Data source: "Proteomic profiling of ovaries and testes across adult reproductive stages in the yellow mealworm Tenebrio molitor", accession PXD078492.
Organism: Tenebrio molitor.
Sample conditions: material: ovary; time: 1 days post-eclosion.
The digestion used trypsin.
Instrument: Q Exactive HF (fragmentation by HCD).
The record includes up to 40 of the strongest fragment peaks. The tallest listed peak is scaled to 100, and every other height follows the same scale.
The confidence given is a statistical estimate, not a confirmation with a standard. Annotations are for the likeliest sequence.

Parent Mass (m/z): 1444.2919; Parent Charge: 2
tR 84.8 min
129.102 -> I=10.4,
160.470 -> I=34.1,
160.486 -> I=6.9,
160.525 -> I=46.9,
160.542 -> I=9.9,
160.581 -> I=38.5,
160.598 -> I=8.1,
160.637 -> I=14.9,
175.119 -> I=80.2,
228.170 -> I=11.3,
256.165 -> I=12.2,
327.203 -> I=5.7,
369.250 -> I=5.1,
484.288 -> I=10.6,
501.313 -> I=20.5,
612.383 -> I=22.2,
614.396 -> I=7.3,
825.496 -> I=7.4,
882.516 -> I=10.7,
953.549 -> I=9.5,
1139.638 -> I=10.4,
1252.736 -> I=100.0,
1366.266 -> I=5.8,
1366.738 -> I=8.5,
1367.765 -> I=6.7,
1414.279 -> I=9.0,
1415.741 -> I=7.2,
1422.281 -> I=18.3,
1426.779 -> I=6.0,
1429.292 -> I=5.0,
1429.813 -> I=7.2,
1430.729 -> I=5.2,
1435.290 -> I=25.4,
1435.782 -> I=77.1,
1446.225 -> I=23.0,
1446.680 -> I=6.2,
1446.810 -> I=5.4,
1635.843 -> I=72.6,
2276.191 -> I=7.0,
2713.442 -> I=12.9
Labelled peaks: 175.119: y1, 501.313: y4, 614.396: y5, 825.496: y7, 882.516: y8, 953.549: y9, 1252.736: y12, 1367.765: y13, 2276.191: y23, 256.165: b2, 369.250: b3, 612.383: b5, 1635.843: b16, 2713.442: b27, 484.288: y4-NH3, 129.102: a1, 228.170: a2, 1435.290: p-H2O++, 1435.782: p-NH3++, 327.203: int. PTK
Top hit: (cam)-VVISRPTGPSGQGNLDISVAGPNIPTKR - 0.40